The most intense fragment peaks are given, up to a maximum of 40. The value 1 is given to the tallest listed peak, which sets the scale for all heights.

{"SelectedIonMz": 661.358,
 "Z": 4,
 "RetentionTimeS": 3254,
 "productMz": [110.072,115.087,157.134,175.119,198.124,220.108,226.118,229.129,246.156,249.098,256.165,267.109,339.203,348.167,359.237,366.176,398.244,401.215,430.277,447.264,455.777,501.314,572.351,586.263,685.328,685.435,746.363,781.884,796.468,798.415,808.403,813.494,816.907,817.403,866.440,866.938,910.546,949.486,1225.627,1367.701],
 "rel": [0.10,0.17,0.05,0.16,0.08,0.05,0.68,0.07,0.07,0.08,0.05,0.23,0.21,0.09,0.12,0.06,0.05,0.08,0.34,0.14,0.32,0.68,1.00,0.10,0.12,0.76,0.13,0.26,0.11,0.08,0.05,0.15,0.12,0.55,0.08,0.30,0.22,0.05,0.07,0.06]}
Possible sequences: {"HEVGYVLGQLQ(+0.98)HEAAVPQLAAALAR": "60%", "HEVGYVLGQ(+0.98)LQHEAAVPQLAAALAR": "35%"}
The doubt is over which residue is modified.
From protein: Deoxyhypusine hydroxylase (DOHH, Q9BU89); Neutral mass: 2641.403 Da
Peak labels, assuming the first: H immonium (110.072) | y1 (175.119) | int(PQ-CO) (198.124) | int(PQ) (226.118) | y2-NH3 (229.129) | y2 (246.156) | b2-H2O (249.098) | int(LAA) (256.165) | b2 (267.109) | int(PQL) (339.203) | b3-H2O (348.167) | y3 (359.237) | b3 (366.176) | y4 (430.277) | y9-NH3++ (447.264) | y9++ (455.777) | y5 (501.314) | y6 (572.351) | b5 (586.263) | b6 (685.328) | y7 (685.435) | b13++ (746.363) | b14++ (781.884) | y8-NH3 (796.468) | b7 (798.415) | b15-H2O++ (808.403) | y8 (813.494) | b15++ (817.403) | b16++ (866.938) | y9 (910.546) | b11 (1225.627)

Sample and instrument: Organism: Homo sapiens. The peptides result from digestion with trypsin. Fragmentation used: HCD.